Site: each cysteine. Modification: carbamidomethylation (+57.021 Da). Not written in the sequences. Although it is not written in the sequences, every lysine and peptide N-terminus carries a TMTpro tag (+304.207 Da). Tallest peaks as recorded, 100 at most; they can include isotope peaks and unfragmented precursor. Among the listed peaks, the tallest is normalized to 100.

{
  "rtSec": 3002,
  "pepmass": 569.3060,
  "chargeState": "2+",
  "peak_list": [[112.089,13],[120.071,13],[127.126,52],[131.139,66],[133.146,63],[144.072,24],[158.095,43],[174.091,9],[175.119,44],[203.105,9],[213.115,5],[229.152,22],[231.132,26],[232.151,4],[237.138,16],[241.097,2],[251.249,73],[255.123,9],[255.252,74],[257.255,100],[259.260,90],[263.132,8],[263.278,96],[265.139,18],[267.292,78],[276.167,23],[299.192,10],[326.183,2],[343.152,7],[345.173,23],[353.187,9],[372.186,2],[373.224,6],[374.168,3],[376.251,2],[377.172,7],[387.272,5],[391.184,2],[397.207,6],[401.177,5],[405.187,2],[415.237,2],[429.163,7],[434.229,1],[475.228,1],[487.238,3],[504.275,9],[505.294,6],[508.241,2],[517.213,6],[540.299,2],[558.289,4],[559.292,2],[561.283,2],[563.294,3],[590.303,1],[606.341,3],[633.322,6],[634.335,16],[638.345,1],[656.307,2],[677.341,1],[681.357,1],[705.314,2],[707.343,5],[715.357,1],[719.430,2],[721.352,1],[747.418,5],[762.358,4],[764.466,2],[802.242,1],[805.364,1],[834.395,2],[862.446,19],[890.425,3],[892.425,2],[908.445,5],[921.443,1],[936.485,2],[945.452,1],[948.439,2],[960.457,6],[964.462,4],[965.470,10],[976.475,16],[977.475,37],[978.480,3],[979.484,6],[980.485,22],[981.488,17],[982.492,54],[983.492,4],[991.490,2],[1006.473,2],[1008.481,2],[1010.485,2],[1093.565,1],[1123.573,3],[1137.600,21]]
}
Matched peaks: 175.119 = y1, 504.275 = y4, 633.322 = y5, 762.358 = y6, 376.251 = b1, 505.294 = b2, 634.335 = b3, 747.418 = b4, 158.095 = y1-17, 374.168 = y3-17, 606.341 = a3, 1137.600 = parent, 127.126 = reporter ion, 131.139 = reporter ion, 133.146 = reporter ion
Candidate peptides:
1. AEEIESR | 0.85
Error: -2.1 ppm
Bonds covered: 5 of 6
Measured neutral mass: 1136.597 Da

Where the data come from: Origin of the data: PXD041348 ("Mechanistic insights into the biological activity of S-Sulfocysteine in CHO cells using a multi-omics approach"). Origin (species): Cricetulus griseus. The sample: run type: fraction series; strain: CHO-K1 GS; material: cells; extract: tryptic peptides, high pH reversed-phase fraction; fraction: fraction 1. Cleaved with trypsin. The instrument in this experiment was timsTOF Pro.